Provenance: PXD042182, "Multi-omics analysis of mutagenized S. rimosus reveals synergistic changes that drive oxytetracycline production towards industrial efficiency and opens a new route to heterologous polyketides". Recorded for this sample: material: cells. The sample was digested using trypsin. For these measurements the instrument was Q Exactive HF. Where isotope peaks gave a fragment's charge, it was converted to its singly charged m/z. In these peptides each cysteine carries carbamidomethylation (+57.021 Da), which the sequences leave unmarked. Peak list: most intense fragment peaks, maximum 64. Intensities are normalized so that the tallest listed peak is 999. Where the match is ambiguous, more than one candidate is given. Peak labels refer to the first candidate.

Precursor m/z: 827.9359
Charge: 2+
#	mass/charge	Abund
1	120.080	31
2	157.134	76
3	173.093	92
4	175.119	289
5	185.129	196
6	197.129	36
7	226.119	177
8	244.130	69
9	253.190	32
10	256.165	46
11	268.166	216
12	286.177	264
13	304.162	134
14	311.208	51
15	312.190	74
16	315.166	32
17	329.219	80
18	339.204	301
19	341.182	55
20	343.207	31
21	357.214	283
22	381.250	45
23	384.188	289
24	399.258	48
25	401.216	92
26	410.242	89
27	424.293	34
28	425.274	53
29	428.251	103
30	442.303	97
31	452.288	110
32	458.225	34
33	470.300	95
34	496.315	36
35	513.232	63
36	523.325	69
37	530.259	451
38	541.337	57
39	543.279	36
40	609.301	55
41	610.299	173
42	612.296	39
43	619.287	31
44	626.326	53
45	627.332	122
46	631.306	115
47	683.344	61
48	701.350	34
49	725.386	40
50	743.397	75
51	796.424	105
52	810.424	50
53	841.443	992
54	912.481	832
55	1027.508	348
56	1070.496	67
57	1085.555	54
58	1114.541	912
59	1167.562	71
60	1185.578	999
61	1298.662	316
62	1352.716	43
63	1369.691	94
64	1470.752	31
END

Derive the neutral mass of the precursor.
Taking the proton mass 1.00728 off the m/z and then multiplying by 2 gives 1653.857 Da.

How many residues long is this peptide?
Its length is 16 residues.

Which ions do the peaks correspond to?
175.119 -> y1 +R; 304.162 -> y2 +E; 530.259 -> y4 +PE; 631.306 -> y5 +T; 841.443 -> y7 +PL; 912.481 -> y8 +A; 1027.508 -> y9 +D; 1114.541 -> y10 +S; 1185.578 -> y11 +A; 1298.662 -> y12 +L; 1369.691 -> y13 +A; 1470.752 -> y14 +T; 185.129 -> b2 +LA; 286.177 -> b3 +T; 357.214 -> b4 +A; 470.300 -> b5 +L; 541.337 -> b6 +A; 743.397 -> b8 +SD; 513.232 -> y4-NH3; 1167.562 -> y11-H2O; 268.166 -> b3-H2O; 339.204 -> b4-H2O; 452.288 -> b5-H2O; 523.325 -> b6-H2O; 725.386 -> b8-H2O; 796.424 -> b9-H2O; 157.134 -> a2; 329.219 -> a4; 442.303 -> a5; 173.093 -> internal-AT; 226.119 -> internal-ATA-H2O; 244.130 -> internal-ATA; 256.165 -> internal-ALA; 312.190 -> internal-PLT

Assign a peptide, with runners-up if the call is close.
1. LATALASDAPLTPEER (99%)

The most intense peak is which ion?
The peak at m/z 1185.578 comes from y11, that is, the last 11 residues (ASDAPLTPEER), charge 1+.

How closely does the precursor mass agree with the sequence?
Error in ppm: -0.1 (calculated m/z 827.9360).

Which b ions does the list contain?
b2, b3, b4, b5, b6 and b8.

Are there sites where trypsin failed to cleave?
No, none.